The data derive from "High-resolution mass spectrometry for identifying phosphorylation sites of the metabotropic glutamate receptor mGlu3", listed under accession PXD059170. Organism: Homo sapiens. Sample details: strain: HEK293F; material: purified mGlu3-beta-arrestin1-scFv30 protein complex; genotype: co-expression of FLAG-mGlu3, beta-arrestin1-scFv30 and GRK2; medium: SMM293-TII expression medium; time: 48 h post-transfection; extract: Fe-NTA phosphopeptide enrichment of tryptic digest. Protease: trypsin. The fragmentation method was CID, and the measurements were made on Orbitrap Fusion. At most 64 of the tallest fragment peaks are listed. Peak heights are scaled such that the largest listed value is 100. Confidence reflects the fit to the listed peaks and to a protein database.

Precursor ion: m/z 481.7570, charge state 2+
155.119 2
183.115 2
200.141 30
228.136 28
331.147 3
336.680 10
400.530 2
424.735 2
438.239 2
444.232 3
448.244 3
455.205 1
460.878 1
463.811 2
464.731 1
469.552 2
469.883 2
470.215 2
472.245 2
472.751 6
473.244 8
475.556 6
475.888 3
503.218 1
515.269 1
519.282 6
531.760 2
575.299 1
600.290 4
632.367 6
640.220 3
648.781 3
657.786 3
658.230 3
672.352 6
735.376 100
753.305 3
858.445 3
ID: NICIATAEK, very high
Mods: none; Chemical formula: C40H71N11O14S; Intensity explained: 73%; Backbone bonds with an ion: 5 of 8; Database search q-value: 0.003; Protein's organism: Homo sapiens; Precursor neutral mass: 961.499 Da; Order not shown by the fragments: T6-K9
What each peak is:
735.376 y7+
200.141 a2+
228.136 b2+
473.244 p-NH3++
632.367 y6+
472.751 p-H2O++
519.282 y5+
331.147 b3+
444.232 b4+
448.244 y4+
424.735 y8++
515.269 b5+